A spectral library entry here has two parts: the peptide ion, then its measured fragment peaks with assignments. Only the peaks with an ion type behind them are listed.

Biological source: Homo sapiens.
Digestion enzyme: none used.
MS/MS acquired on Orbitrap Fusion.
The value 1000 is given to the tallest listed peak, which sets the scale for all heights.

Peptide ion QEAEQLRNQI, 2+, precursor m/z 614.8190
101.0695 ... 63 <a1>,
201.0874 ... 114 <internal-EA>,
230.1137 ... 108 <a2>,
240.0980 ... 172 <b2-H2O>,
241.0823 ... 97 <b2-NH3>,
258.1088 ... 103 <b2>,
311.1352 ... 72 <b3-H2O>,
312.1196 ... 98 <b3-NH3>,
329.1461 ... 73 <b3>,
440.1776 ... 75 <b4-H2O>,
513.2788 ... 105 <y4-NH3>,
530.3048 ... 253 <y4>,
540.2657 ... 107 <b9-H2O(2+)>,
540.7581 ... 75 <b9-NH3(2+)>,
549.2712 ... 192 <b9(2+)>,
605.8132 ... 502 <precursor-H2O(2+)>,
626.3619 ... 82 <y5-NH3>,
643.3901 ... 322 <y5>,
754.4216 ... 156 <y6-NH3>,
771.4481 ... 451 <y6>,
838.4069 ... 85 <b7-NH3>,
882.4812 ... 67 <y7-H2O>,
883.4680 ... 58 <y7-NH3>,
900.4906 ... 384 <y7>,
952.4464 ... 87 <b8-NH3>,
954.5032 ... 71 <y8-NH3>,
971.5283 ... 1000 <y8>,
1100.5691 ... 162 <y9>
How sure: firm, 99%